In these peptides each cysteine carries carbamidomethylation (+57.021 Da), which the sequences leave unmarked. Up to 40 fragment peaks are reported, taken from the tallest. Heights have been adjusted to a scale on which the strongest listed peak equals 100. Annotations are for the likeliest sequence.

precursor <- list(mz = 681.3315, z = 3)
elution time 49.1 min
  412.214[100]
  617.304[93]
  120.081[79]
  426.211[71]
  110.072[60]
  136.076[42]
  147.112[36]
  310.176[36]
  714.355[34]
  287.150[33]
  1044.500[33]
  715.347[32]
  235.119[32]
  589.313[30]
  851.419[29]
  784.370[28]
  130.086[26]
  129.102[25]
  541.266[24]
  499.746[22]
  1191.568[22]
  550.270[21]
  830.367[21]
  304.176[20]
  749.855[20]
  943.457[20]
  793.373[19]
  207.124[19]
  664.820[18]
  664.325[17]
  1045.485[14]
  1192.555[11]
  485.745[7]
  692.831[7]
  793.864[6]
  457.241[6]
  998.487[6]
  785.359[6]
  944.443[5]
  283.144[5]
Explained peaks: immonium H = 110.072, immonium F = 120.081, y1-18 = 129.102, y1-17 = 130.086, immonium Y = 136.076, y1 = 147.112, PH-28 internal = 207.124, PH internal = 235.119, b2-17 = 287.150, b2 = 304.176, y2 = 310.176, b7(2+) = 426.211, y3 = 457.241, b8(2+) = 499.746, b9-18(2+) = 541.266, b9(2+) = 550.270, a5 = 589.313, b5 = 617.304, b11(2+) = 664.325, y11(2+) = 664.820, b12(2+) = 692.831, b6 = 714.355, y6 = 715.347, b13(2+) = 749.855, b14-18(2+) = 784.370, b14(2+) = 793.373, y7 = 830.367, b7 = 851.419, y8 = 943.457, b8 = 998.487, y9 = 1044.500, y10 = 1191.568
Sequence: FRPSEPHFTLDGNSFYK
Posterior probability: 99%
Formula: C95H132N24O27
Bond coverage: 13 of 16
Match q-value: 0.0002
Protein: Dipeptidyl peptidase 4 (DPP4, P27487)
Taxon: Homo sapiens

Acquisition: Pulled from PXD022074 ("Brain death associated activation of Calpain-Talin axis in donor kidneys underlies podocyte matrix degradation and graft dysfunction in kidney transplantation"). The analysed material came from Homo sapiens. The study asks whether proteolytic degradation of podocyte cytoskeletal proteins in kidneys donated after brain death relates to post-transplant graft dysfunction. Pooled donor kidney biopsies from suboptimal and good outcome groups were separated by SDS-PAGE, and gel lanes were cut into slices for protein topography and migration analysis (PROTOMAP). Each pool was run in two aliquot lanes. Conditions of this sample: run type: fraction series; material: kidney cortex biopsy, pooled; fraction: gel slice 07. Proteolysis: trypsin. Acquired on Q Exactive HF.